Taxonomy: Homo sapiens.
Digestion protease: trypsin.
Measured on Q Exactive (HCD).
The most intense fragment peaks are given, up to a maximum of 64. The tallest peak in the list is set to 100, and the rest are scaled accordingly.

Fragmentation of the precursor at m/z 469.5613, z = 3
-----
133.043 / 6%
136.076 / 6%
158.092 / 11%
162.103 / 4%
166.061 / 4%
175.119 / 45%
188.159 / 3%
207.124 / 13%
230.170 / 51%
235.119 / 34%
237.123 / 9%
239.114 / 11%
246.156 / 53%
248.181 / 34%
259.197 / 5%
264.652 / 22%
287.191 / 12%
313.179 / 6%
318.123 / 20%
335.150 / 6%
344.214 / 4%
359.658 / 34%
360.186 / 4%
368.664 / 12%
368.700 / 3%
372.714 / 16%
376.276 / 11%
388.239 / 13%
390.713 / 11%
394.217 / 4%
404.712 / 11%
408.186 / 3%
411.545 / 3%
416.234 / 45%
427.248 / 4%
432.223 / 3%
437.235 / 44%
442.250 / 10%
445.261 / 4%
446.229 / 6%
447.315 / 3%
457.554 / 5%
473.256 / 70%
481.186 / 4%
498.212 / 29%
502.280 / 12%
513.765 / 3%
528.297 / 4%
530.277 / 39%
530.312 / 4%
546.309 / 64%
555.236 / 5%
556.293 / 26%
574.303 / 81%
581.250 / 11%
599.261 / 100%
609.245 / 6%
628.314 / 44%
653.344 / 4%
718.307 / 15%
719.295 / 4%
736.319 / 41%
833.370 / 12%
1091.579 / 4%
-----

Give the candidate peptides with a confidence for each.
1) [+229.1629]-GEGTPHTYC[+57.0215]R - confident, 99%

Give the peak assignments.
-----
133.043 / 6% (Imm-C(cam))
136.076 / 6% (Imm-Y)
158.092 / 11% (y1-NH3)
162.103 / 4% (n/a)
166.061 / 4% (n/a)
175.119 / 45% (y1)
188.159 / 3% (n/a)
207.124 / 13% (PH-CO internal)
230.170 / 51% (tag ion)
235.119 / 34% (PH internal)
237.123 / 9% (n/a)
239.114 / 11% (HT internal)
246.156 / 53% (n/a)
248.181 / 34% (n/a)
259.197 / 5% (a1)
264.652 / 22% (n/a)
287.191 / 12% (b1)
313.179 / 6% (n/a)
318.123 / 20% (y2-NH3)
335.150 / 6% (y2)
344.214 / 4% (n/a)
359.658 / 34% (y5-H2O++)
360.186 / 4% (n/a)
368.664 / 12% (y5++)
368.700 / 3% (n/a)
372.714 / 16% (n/a)
376.276 / 11% (n/a)
388.239 / 13% (a2)
390.713 / 11% (n/a)
394.217 / 4% (n/a)
404.712 / 11% (b6++)
408.186 / 3% (y6-H2O++)
411.545 / 3% (n/a)
416.234 / 45% (b2)
427.248 / 4% (n/a)
432.223 / 3% (n/a)
437.235 / 44% (n/a)
442.250 / 10% (n/a)
445.261 / 4% (a3)
446.229 / 6% (b7-H2O++)
447.315 / 3% (n/a)
457.554 / 5% (n/a)
473.256 / 70% (b3)
481.186 / 4% (y3-NH3)
498.212 / 29% (y3)
502.280 / 12% (n/a)
513.765 / 3% (n/a)
528.297 / 4% (n/a)
530.277 / 39% (n/a)
530.312 / 4% (n/a)
546.309 / 64% (a4)
555.236 / 5% (n/a)
556.293 / 26% (b4-H2O)
574.303 / 81% (b4)
581.250 / 11% (y4-H2O)
599.261 / 100% (y4)
609.245 / 6% (n/a)
628.314 / 44% (n/a)
653.344 / 4% (b5-H2O)
718.307 / 15% (y5-H2O)
719.295 / 4% (y5-NH3)
736.319 / 41% (y5)
833.370 / 12% (y6)
1091.579 / 4% (n/a)
-----

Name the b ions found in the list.
b1, b2, b3, b4 and b6.

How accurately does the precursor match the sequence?
The calculated m/z is 469.5610, so the error is +0.7 ppm.